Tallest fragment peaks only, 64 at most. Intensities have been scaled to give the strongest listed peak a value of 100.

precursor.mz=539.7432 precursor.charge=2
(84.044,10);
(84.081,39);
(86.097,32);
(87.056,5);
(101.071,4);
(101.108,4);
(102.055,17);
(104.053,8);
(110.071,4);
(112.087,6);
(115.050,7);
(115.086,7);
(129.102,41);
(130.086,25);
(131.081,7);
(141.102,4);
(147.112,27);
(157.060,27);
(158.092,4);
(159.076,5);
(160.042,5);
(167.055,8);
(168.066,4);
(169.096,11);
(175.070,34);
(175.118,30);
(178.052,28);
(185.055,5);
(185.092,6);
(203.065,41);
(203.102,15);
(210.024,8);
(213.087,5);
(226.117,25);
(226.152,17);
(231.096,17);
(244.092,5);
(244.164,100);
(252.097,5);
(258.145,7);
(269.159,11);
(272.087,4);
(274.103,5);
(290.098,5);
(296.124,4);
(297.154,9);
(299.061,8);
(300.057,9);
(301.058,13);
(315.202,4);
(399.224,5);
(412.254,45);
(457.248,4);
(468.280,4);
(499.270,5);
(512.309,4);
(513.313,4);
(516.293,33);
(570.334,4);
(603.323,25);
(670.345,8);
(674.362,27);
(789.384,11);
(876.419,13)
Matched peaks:
mz,ion
203.065,b2
175.070,a2
516.293,y4
86.097,imm L/I
175.118,y1
674.362,y6
603.323,y5
876.419,y8
789.384,y7
104.053,imm M
112.087,imm R-17
499.270,y4-17
274.103,int SDA
185.055,b2-18
290.098,b3
272.087,b3-18
158.092,y1-17
Putative peptide: SDSDASPLMR
Probability: 0.99
Also possible: none in contention
Molecular formula: C42H71N13O18S; Error: -3.9 ppm; Backbone bonds with an ion: 6 of 9; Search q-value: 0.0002; From protein: DNA mismatch repair protein MutS (mutS, A0A0K2GIR2); Observed mass: 1077.472 Da

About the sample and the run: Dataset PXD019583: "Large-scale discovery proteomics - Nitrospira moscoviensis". Sample source (organism): Nitrospira moscoviensis. Experimental condition: run type: fraction series; strain: M-1; genome: NZ_CP011801.1; material: cells; medium: NOB mineral salts medium with nitrite; setting: membrane bioreactor, steady state; extract: soluble protein fraction, high pH reversed-phase fractionated; fraction: high pH fraction 2. Cleaved with trypsin. Run on Q Exactive.